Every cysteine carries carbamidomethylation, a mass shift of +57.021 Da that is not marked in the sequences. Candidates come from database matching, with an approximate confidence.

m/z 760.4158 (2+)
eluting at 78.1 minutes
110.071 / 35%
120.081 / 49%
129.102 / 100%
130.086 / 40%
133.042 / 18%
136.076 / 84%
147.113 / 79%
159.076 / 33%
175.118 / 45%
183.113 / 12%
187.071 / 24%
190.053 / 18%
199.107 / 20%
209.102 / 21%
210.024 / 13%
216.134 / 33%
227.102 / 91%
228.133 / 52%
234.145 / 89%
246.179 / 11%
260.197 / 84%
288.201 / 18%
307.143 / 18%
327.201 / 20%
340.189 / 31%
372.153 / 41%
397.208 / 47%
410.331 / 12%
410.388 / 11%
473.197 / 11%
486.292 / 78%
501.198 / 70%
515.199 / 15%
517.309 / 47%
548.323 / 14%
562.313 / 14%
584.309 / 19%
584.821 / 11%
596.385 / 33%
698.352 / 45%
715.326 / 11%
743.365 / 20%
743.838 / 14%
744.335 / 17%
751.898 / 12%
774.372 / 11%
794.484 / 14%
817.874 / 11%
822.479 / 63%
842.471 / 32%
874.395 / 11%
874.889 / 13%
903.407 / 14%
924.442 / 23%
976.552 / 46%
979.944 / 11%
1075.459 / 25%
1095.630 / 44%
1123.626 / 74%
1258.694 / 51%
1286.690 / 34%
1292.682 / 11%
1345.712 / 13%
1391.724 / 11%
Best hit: LNVLRPEPGFYSK (confidence 99%)
Mods: none | Calculated monoisotopic mass: 1518.8195 Da | Error: -1.6 ppm | Bonds covered: 8 of 12 | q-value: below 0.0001 | Protein match: NADH dehydrogenase [ubiquinone] 1 alpha subcomplex subunit 8 (DPMN_075601, A0A9D4BLN6) | Position in protein: 116-128
Assigned peaks: 147.113 -> y1 +K; 234.145 -> y2 +S; 397.208 -> y3 +Y; 698.352 -> y6 +PGF; 924.442 -> y8 +PE; 1292.682 -> y11 +VLR; 228.133 -> b2 +LN; 327.201 -> b3 +V; 596.385 -> b5 +LR; 822.479 -> b7 +PE; 976.552 -> b9 +PG; 1123.626 -> b10 +F; 562.313 -> b10^2+; 1286.690 -> b11 +Y; 129.102 -> y1-H2O; 130.086 -> y1-NH3; 216.134 -> y2-H2O; 794.484 -> a7; 1095.630 -> a10; 1258.694 -> a11; 751.898 -> prec-NH3^2+; 199.107 -> internal-PE-CO; 227.102 -> internal-PE; 120.081 -> F immonium; 136.076 -> Y immonium

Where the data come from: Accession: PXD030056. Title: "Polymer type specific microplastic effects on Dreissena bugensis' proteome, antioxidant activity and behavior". Sample origin: Dreissena rostriformis bugensis. Conditions of this sample: material: digestive gland. The peptides come from proteins digested with trypsin. The peptides were measured on Q Exactive HF-X.